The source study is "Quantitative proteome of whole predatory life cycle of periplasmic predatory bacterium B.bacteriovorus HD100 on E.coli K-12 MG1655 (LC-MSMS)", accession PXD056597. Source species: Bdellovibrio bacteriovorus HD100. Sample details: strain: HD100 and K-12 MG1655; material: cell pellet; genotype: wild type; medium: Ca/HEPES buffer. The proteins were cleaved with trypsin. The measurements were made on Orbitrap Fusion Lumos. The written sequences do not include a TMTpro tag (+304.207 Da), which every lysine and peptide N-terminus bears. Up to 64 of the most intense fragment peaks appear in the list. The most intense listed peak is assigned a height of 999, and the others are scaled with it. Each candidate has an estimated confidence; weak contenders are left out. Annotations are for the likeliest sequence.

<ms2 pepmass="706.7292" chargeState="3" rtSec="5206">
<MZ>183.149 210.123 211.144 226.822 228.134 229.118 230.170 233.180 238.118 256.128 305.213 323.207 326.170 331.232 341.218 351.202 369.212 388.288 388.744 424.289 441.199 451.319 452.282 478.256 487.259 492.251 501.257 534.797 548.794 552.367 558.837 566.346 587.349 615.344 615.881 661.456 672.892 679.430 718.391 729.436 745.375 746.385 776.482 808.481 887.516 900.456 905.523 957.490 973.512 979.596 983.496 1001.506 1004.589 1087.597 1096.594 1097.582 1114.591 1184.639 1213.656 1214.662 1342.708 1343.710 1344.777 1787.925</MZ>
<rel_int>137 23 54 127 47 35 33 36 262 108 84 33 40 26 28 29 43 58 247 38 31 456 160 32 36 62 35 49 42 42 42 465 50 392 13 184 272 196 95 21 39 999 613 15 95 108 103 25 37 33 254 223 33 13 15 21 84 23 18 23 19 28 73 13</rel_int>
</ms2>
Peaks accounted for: internal PL-28 at 183.149; internal PL at 211.144; internal VE at 229.118; internal PGT-18 at 238.118; internal PGT at 256.128; intact tag at 305.213; internal VEP at 326.170; internal PGTL at 369.212; y4^2+ at 388.744; a1 at 424.289; y1 at 451.319; b1 at 452.282; y2 at 566.346; a2 at 587.349; b2 at 615.344; y3 at 679.430; a3 at 718.391; b3 at 746.385; y4 at 776.482; y5-18 at 887.516; b5 at 900.456; y5 at 905.523; a6 at 973.512; b6-18 at 983.496; b6 at 1001.506; y6 at 1004.589; b7 at 1114.591; b8 at 1213.656; b8 M+1 at 1214.662; b9 at 1342.708; b9 M+1 at 1343.710
Rank 1: FYMPGTLVEPLDK
Est. probability: 99%
Not ruled out: none
Modifications: only the fixed ones; Molecular formula: C87[13C]14H158N16[15N]4O26S; Mass error: -3.3 ppm; Protein's organism: Bdellovibrio bacteriovorus; Residues whose order the peaks leave open: P4-G5